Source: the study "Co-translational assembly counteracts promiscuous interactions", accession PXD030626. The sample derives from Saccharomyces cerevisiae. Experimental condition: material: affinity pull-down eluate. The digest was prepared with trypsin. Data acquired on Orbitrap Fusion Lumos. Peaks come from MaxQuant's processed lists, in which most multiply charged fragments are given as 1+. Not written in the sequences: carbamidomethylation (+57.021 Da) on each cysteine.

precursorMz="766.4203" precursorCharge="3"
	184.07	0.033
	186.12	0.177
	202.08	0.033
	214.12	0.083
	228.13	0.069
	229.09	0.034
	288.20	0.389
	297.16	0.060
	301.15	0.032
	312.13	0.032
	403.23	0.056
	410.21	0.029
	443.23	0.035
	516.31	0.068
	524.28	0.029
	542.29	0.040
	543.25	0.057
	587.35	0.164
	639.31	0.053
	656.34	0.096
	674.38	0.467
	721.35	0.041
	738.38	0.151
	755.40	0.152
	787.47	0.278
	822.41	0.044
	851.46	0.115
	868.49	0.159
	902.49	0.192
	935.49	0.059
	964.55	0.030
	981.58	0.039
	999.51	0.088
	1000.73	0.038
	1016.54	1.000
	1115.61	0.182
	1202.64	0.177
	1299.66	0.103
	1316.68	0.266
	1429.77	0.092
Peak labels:
288.20,y2 +LR
403.23,y3 +D
516.31,y4 +L
587.35,y5 +A
674.38,y6 +S
787.47,y7 +L
902.49,y8 +D
1016.54,y9 +N
1115.61,y10 +V
1202.64,y11 +S
1316.68,y12 +N
1429.77,y13 +L
214.12,b2 +NV
543.25,b5 +NNT
656.34,b6 +L
755.40,b7 +V
868.49,b8 +I
981.58,b9 +L
999.51,y9-NH3
1299.66,y12-NH3
639.31,b6-NH3
738.38,b7-NH3
851.46,b8-NH3
964.55,b9-NH3
186.12,a2
184.07,internal NS-H2O
202.08,internal NS
228.13,internal LN
229.09,internal NN
301.15,internal NSV
443.23,internal NNTL
Possible peptides:
1) NVNNTLVILNSVNDLSALDLR (confidence 99%)
Mods: none | Monoisotopic mass: 2296.2387 Da | Share of listed intensity explained: 93% | Source protein: Nucleoporin NUP159 (NUP159, P40477) | Position in protein: 133-153 | Organism: Saccharomyces cerevisiae | Order not shown by the fragments: N1-V2, N3-T5, L20-R21